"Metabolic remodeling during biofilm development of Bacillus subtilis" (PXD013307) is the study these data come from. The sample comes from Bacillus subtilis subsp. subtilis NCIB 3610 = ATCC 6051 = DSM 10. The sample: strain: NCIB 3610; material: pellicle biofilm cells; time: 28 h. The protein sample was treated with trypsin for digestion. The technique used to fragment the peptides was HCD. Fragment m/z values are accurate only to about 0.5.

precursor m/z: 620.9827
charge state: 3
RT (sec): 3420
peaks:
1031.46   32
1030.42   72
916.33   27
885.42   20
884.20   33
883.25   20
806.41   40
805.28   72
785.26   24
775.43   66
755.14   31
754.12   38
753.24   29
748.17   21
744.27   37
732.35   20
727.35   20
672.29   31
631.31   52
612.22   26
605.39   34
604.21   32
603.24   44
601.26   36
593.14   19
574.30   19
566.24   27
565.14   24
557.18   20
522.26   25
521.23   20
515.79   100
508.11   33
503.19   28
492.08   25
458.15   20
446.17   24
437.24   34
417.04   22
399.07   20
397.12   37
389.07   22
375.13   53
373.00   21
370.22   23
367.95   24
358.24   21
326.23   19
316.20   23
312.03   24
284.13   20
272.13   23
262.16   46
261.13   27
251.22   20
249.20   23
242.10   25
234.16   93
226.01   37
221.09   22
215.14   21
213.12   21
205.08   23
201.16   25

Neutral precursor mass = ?
Computed: 1859.926 Da. Method: (m/z − 1.00728) × 3.

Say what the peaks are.
234.16 -> y2 +SK, 397.12 -> y3 +Y, 601.26 -> y5 +GF, 748.17 -> y6 +F, 805.28 -> y7 +G, 1030.42 -> y9 +PQ, 515.79 -> y9(2+), 262.16 -> b2 +NF, 375.13 -> b3 +L, 503.19 -> b4 +Q, 557.18 -> b10(2+), 916.33 -> y8-NH3, 727.35 -> b6-NH3, 631.31 -> b5 or b11(2+), 744.27 -> b6 or y13(2+), 806.41 -> y7 isotope, 1031.46 -> y9 isotope

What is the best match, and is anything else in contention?
1. NFLQQLSPQGFGFYSK, 0.99

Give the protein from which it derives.
Sporulation-delaying protein SdpA (sdpA, O34889), residues 26 to 41.

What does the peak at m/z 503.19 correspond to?
That's b4 at m/z 503.19, in other words the first 4 residues (NFLQ), charge 1+.

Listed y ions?
y2, y3, y5, y6, y7 and y9.

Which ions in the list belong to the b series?
b2, b3, b4 and b10.